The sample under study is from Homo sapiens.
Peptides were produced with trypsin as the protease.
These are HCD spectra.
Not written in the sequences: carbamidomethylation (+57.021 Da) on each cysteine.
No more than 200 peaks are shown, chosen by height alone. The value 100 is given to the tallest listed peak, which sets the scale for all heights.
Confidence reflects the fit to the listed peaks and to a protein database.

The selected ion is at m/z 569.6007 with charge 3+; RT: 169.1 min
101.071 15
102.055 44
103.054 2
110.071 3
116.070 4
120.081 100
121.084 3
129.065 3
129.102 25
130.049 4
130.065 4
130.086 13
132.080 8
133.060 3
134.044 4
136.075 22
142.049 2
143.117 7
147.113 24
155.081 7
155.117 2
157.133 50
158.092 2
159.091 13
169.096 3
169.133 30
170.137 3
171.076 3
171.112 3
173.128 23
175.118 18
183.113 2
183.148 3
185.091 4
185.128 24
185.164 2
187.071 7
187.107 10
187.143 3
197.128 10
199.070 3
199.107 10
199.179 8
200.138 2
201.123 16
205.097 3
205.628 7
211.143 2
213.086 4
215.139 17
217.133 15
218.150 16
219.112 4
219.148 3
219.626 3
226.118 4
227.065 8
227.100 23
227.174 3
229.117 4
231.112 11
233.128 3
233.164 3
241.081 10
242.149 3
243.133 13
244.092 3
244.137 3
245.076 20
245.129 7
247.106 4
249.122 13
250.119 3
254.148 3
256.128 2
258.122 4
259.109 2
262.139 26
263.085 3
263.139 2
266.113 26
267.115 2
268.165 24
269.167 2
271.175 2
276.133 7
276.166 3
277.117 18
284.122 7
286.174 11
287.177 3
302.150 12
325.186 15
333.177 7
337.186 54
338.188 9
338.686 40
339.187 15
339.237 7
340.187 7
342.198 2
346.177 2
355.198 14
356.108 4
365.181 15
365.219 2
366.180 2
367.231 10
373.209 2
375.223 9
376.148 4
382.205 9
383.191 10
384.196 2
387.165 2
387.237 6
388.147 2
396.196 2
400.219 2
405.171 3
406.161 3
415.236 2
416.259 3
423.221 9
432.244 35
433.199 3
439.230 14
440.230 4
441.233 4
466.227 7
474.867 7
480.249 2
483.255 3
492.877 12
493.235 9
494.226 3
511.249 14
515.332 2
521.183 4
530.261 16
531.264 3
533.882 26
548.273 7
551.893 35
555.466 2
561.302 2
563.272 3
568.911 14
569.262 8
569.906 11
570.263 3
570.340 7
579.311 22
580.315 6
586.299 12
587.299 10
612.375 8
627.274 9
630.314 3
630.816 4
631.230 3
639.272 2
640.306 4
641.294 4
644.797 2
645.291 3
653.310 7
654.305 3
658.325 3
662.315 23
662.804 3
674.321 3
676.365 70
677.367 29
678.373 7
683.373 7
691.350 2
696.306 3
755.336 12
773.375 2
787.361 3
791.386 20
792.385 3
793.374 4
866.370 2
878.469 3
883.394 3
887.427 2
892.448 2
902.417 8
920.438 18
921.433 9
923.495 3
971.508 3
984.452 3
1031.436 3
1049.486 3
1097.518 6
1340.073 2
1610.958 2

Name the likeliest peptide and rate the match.
EGPVQFEEDPFGLDK - 99%

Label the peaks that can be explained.
147.113 y1 | 262.139 y2 | 375.223 y3 | 432.244 y4 | 579.311 y5 | 676.365 y6 | 338.686 y6²⁺ | 791.386 y7 | 396.196 y7²⁺ | 920.438 y8 | 662.804 y11²⁺ | 187.071 b2 | 284.122 b3 | 383.191 b4 | 511.249 b5 | 787.361 b7 | 1031.436 b9 | 129.102 y1-H2O | 130.086 y1-NH3 | 561.302 y5-H2O | 773.375 y7-H2O | 902.417 y8-H2O | 266.113 b3-H2O | 365.181 b4-H2O | 493.235 b5-H2O | 494.226 b5-NH3 | 640.306 b6-H2O | 641.294 b6-NH3 | 102.055 a1 | 256.128 a3 | 355.198 a4 | 483.255 a5 | 254.148 GPV internal | 302.150 PFG internal | 325.186 PVQ internal | 382.205 GPVQ internal | 388.147 FEE-H2O internal | 406.161 FEE internal | 415.236 PFGL internal | 521.183 FEED internal | 530.261 PFGLD internal | 101.071 Q immonium | 120.081 F immonium | 121.084 F immonium+i | 267.115 b3-H2O+i | 339.187 y6²⁺+i | 384.196 b4+i | 531.264 PFGLD internal+i | 580.315 y5+i | 677.367 y6+i | 678.373 y6+2i | 792.385 y7+i

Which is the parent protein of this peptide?
SNW domain-containing protein 1 (SNW1, Q13573), residues 489 to 503.